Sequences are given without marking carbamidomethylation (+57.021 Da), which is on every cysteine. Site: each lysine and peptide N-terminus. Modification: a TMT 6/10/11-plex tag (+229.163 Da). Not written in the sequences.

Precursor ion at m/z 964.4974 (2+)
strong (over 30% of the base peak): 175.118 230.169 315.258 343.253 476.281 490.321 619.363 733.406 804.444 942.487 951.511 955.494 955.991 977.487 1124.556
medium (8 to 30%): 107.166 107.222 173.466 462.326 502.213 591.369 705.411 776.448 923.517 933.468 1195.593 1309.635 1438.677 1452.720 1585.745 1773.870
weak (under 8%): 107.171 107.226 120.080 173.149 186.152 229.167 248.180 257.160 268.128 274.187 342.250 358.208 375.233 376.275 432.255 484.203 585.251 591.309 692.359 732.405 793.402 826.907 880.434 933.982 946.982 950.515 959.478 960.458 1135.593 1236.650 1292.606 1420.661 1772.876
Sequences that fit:
- LFENAFPSTTDTTVR 99%
PTMs: only the fixed ones
Calculated monoisotopic mass: 1926.9890 Da
Error: -4.5 ppm
Explained intensity: 86%
Cleavages seen: 14 of 14
Observed mass: 1926.980 Da
Order taken from the database: none
Fragment matches:
m/z 120.08: Imm-F
m/z 175.12: y1
m/z 230.17: cleaved tag
m/z 257.16: y2-NH3
m/z 274.19: y2
m/z 315.26: a1
m/z 343.25: b1
m/z 358.21: y3-NH3
m/z 375.23: y3
m/z 462.33: a2
m/z 476.28: y4
m/z 490.32: b2
m/z 502.21: int. PSTTD
m/z 591.31: y5
m/z 591.37: a3
m/z 619.36: b3
m/z 692.36: y6
m/z 705.41: a4
m/z 733.41: b4
m/z 776.45: a5
m/z 793.40: y7
m/z 804.44: b5
m/z 880.43: y8
m/z 923.52: a6
m/z 951.51: b6
m/z 955.49: parent-H2O^2
m/z 955.99: parent-NH3^2
m/z 959.48: y9-H2O
m/z 960.46: y9-NH3
m/z 977.49: y9
m/z 1124.56: y10
m/z 1135.59: b8
m/z 1195.59: y11
m/z 1236.65: b9
m/z 1292.61: y12-NH3
m/z 1309.64: y12
m/z 1420.66: y13-H2O
m/z 1438.68: y13
m/z 1452.72: b11
m/z 1585.75: y14

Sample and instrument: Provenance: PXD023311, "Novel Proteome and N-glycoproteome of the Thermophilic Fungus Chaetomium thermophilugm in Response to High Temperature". This one is from Thermochaetoides thermophila. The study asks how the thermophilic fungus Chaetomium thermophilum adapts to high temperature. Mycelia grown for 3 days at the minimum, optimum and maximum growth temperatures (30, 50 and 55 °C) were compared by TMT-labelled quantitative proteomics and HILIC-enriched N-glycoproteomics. Experimental condition: strain: CGMCC 3.17990; material: mycelium; medium: CCM medium; time: 3 days growth; temperature: 30, 50 and 55 °C mixed in one TMT set; fraction: 6. Digest: trypsin. Which instrument and fragmentation? Q Exactive Plus and HCD.